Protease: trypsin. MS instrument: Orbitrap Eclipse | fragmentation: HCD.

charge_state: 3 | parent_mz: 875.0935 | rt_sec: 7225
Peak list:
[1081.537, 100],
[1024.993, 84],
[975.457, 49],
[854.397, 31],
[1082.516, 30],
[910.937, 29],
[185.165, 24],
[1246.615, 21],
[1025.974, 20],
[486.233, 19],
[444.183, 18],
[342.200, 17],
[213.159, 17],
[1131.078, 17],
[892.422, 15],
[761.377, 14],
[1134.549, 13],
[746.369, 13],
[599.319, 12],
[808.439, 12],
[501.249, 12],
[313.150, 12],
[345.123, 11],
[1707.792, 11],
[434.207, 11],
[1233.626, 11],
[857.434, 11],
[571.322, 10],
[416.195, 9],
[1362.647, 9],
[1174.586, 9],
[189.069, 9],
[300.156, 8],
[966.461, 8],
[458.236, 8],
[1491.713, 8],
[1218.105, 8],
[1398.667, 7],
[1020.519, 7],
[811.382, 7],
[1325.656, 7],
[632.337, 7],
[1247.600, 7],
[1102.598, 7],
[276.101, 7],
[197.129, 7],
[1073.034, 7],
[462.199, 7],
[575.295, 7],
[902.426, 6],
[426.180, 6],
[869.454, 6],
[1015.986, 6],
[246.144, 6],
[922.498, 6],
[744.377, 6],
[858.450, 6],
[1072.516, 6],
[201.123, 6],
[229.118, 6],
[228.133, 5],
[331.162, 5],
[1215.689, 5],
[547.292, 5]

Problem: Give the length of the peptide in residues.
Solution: Number of residues: 23.

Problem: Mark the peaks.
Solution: 632.34 y5, 761.38 y6 +E, 892.42 y7 +M, 1020.52 y8 +K, 1134.55 y9 +N, 1233.63 y10 +V, 1491.71 y12 +EE, 746.37 y12++, 1707.79 y14 +SE, 854.40 y14++, 910.94 y15++ +I, 975.46 y16++ +E, 1024.99 y17++ +V, 1081.54 y18++ +I, 1131.08 y19++ +V, 1174.59 y20++ +S, 1218.11 y21++ +S, 1246.62 y22++ +G, 189.07 b2 +MG, 276.10 b3 +S, 462.20 b5 +SV, 902.43 y15-NH3++, 966.46 y16-H2O++, 1015.99 y17-H2O++, 1073.03 y18-NH3++, 345.12 b4-H2O, 857.43 b16-H2O++, 434.21 a5, 185.17 internal VI-CO, 201.12 internal IS, 213.16 internal VI, 229.12 internal VE, 331.16 internal GSSV, 342.20 internal IVE

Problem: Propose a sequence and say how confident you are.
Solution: MGSSVIVEISEEEVNKMESQLER
Reliability: good
Close rivals: none in contention

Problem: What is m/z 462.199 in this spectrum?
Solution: The ion observed at m/z 462.199 is b5. It represents the first 5 residues (MGSSV), charge 1+.